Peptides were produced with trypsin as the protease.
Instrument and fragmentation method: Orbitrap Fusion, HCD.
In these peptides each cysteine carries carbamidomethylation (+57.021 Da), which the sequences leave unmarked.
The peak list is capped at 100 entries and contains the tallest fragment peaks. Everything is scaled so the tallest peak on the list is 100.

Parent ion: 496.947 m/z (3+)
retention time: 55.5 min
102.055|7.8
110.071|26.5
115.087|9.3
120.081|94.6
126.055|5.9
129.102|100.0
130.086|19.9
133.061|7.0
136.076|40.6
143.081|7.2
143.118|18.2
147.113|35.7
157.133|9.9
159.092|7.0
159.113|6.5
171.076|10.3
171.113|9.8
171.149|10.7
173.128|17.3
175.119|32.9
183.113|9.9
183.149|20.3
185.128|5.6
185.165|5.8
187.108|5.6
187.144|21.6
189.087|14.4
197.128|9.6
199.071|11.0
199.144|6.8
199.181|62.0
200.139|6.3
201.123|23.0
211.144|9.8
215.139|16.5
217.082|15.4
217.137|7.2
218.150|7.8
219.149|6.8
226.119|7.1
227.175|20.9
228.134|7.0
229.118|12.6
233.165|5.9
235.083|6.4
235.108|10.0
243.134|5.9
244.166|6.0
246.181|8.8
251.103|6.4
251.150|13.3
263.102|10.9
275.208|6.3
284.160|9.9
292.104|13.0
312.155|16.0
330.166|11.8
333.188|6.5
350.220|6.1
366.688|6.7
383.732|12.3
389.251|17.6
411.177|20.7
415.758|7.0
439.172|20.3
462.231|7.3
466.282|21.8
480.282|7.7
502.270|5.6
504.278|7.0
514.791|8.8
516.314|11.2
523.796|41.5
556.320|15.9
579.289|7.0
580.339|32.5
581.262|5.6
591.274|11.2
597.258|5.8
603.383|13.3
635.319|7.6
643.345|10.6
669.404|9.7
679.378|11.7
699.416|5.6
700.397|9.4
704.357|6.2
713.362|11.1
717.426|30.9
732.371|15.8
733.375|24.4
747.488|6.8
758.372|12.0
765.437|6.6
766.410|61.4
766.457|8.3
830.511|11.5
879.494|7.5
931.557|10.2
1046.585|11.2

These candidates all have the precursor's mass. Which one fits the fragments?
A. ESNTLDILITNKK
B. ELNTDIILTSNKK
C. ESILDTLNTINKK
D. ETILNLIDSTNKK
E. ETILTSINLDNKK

C

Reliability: firm, 99%
Marked peaks:
mz,ion
147.113,y1
275.208,y2
389.251,y3
603.383,y5
717.426,y6
830.511,y7
415.758,y7++
931.557,y8
466.282,y8++
1046.585,y9
523.796,y9++
580.339,y10++
217.082,b2
330.166,b3
129.102,y1-H2O
130.086,y1-NH3
699.416,y6-H2O
700.397,y6-NH3
514.791,y9-H2O++
199.071,b2-H2O
312.155,b3-H2O
102.055,a1
189.087,a2